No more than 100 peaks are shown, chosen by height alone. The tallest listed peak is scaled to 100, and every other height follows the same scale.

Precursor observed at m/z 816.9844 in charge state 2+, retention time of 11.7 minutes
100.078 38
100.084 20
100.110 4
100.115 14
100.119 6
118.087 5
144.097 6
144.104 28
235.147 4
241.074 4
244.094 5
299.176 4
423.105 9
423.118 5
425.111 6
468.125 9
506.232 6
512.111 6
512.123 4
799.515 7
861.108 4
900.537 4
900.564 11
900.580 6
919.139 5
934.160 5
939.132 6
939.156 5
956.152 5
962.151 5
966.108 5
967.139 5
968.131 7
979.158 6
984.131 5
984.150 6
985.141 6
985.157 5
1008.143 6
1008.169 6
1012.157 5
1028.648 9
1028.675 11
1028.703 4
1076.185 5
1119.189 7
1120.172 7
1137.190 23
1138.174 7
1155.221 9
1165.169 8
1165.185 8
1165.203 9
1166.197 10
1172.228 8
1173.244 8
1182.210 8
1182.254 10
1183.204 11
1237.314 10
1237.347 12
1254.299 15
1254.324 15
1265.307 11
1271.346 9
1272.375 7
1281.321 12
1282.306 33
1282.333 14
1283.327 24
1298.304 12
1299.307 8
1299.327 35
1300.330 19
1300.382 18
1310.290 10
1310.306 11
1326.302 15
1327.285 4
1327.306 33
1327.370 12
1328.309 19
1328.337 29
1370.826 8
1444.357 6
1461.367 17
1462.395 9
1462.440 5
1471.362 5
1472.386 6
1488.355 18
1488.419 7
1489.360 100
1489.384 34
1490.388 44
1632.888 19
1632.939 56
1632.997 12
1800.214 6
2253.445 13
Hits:
1. YVQDVKTGKVRAVIG (confidence 90%)
Formula: C73H125N21O21; Calculated monoisotopic mass: 1631.9359 Da; Share of listed intensity explained: 8%; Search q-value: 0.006; From protein: Major vault protein (MVP, Q14764); Protein positions: 389-403
Peak annotations: {"1632.939": "parent", "900.564": "y9", "1028.648": "y10", "1370.826": "y13", "799.515": "y8", "506.232": "b4", "235.147": "a2"}

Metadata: Sampled organism(s): Homo sapiens. The sample: run type: fraction series; strain: IHW09100; material: HLA-homozygous B lymphoblastoid cells; medium: RPMI with 15% fetal bovine serum and sodium pyruvate; extract: HLA-DQ-bound peptides (SPVL3 antibody affinity eluate); fraction: RP-HPLC fraction 18. Enzyme: none (no digestion step). MS instrument: TripleTOF 5600.